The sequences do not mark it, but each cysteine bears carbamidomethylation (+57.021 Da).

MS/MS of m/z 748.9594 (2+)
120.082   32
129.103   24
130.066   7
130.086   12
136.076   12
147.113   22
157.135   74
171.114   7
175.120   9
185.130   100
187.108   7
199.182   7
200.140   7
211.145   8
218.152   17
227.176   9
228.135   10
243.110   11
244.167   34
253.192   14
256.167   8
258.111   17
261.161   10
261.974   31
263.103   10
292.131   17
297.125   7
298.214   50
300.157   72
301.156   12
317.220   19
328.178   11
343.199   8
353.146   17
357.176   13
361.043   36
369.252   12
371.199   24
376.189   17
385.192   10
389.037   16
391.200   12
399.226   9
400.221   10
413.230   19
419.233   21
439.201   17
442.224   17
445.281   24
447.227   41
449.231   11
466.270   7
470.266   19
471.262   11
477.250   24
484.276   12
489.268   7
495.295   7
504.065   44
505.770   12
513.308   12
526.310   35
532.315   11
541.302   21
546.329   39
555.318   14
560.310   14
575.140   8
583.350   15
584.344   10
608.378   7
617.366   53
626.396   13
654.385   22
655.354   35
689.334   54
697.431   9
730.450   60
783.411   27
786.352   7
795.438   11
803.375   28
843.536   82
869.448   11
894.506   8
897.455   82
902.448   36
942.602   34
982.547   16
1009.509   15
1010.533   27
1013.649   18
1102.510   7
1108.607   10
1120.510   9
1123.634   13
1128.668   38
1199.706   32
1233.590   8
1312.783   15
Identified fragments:
ion	m/z
y1-H2O	129.103
y1-NH3	130.086
y1	147.113
a2	157.135
b2	185.130
y2-H2O	200.140
y2	218.152
internal-GAV	228.135
internal-ADA	258.111
b3	298.214
internal-LAD	300.157
y3	317.220
internal-LATG	343.199
internal-ADAV	357.176
b4	369.252
internal-DAVI	399.226
y5	445.281
b5-H2O	466.270
b5	484.276
y6	546.329
b6	555.318
y7	617.366
b7	654.385
y8	730.450
y9	843.536
y10	942.602
y11	1013.649
y12	1128.668
y13	1199.706
y14	1312.783
Rank 1: AILADAVILATGAVAK 99%
PTMs: none
Calculated mass: 1495.8974 Da
Intensity explained: 43%
Backbone bonds with an ion: 13 of 15
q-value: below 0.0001
Residues whose order the peaks leave open: A1-I2, G12-A13

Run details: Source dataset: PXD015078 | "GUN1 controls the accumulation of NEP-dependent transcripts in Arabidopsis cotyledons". The material is from Arabidopsis thaliana. Sample details: strain: Col-0; genotype: wild type; material: seedlings (cotyledons); treatment: lincomycin; time: 6 days after sowing; extract: soluble protein fraction. Proteins were proteolysed with trypsin. The experiment used Q Exactive as its mass spectrometer.